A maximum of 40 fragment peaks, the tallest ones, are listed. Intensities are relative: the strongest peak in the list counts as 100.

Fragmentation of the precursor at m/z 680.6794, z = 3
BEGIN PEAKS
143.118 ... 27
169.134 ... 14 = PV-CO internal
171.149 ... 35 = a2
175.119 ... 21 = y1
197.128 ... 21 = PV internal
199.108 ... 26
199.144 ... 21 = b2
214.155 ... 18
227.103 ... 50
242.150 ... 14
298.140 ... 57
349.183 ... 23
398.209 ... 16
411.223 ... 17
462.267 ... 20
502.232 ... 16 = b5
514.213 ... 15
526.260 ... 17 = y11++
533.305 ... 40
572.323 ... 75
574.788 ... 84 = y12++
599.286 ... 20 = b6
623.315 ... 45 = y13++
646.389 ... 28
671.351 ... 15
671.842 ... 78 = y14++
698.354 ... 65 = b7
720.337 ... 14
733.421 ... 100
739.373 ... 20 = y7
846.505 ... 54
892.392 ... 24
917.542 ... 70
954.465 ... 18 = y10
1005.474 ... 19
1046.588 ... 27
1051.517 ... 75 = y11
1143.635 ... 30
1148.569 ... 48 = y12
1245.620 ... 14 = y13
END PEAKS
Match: VVGMDPVPPPPGSASSFAATR - firm
Theoretical neutral mass: 2039.0146 Da
Precursor mass error: +0.9 ppm
Intensity explained: 44%
Bonds covered: 10 of 20
Protein match: Elongation factor G (FRAAL2131, Q0RNV6)
Residues: 668-688
Order taken from the database: G3-D5, G12-A14, S15-T20

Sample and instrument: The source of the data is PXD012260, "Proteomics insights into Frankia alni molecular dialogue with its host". Sample origin: Frankia alni ACN14a. Sample details: strain: ACN14a. Peptides were produced with trypsin as the protease. Acquisition instrument: Q Exactive.